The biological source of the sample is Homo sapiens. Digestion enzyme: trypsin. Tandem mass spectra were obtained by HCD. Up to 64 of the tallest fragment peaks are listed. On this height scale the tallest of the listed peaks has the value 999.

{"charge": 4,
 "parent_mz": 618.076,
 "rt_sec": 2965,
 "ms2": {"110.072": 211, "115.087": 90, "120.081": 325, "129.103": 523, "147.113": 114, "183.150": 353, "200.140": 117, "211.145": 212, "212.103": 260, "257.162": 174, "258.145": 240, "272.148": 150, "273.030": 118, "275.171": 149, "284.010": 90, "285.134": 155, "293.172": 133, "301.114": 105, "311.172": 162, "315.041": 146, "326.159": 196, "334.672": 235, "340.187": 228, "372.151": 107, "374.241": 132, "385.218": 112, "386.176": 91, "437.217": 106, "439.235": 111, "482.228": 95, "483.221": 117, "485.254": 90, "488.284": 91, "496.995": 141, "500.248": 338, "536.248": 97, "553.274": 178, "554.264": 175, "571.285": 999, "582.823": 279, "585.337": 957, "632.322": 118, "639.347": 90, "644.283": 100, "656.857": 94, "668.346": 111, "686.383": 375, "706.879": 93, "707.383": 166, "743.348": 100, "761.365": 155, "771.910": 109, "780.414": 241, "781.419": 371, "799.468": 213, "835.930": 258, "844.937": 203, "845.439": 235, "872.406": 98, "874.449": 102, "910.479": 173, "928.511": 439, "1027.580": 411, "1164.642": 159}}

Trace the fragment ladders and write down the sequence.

Precursor m/z 618.076, charge 4+, neutral mass 2468.275 Da.

Start at 19.018 (water plus a proton) and follow the y series from the C-terminus:
y1 147.113: +128.095 = K
y2 275.171: +128.058 = Q
y3 374.241: +99.070 = V
y4 488.284: +114.043 = N
y5 585.337: +97.053 = P
y6 686.383: +101.046 = T
y7 799.468: +113.085 = L/I
y8 928.511: +129.043 = E
y9 1027.580: +99.069 = V
y10 1164.642: +137.062 = H
Spacing between the final y ion and MH+: 1304.64 = a gap, left open

Starting from a proton (1.007), the b series reads from the N-terminus:
b2 200.140: +199.133 = maybe A + K; order not shown
b3 257.162: +57.022 = G
b4 385.218: +128.056 = Q
b5 500.248: +115.030 = D
b6 571.285: +71.037 = A
b8 781.419: +210.134 = maybe L/I + P; order not shown

b 781.419 plus y 1164.642 differs from the neutral mass plus two protons by 524.23 = a gap, left open

Combined: [gap 199.133]GQDA[gap 210.134][gap 524.23]HVELTPNVQK. These steps give only the mass of each gap. Any L could be I.

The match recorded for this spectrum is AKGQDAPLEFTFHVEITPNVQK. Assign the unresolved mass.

199.133 Da is AK, whose residues add up to 199.132.
210.134 Da is PL, whose residues add up to 210.137.
524.23 Da is EFTF, whose residues add up to 524.227.
Whole peptide: calculated 2468.270 Da, measured 2468.275.

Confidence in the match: confident
Annotated peaks: Imm-H 110.072, Imm-F 120.081, y1-H2O 129.103, y1 147.113, PL-CO internal 183.150, b2 200.140, PL internal 211.145, PN internal 212.103, b3 257.162, y2-NH3 258.145, y2 275.171, FH internal 285.134, y5++ 293.172, GQD internal 301.114, PNV internal 311.172, b7-NH3++ 326.159, b7++ 334.672, PLE internal 340.187, GQDA internal 372.151, y3 374.241, b4 385.218, b5-NH3 483.221, TFHV internal 485.254, y4 488.284, b5 500.248, b6-H2O 553.274, b6 571.285, y10++ 582.823, y5 585.337, y6 686.383, y12++ 706.879, y13++ 780.414, b8 781.419, y7 799.468, y14-H2O++ 835.930, y14++ 844.937, y14++ 13C 845.439, y8 928.511, y9 1027.580, y10 1164.642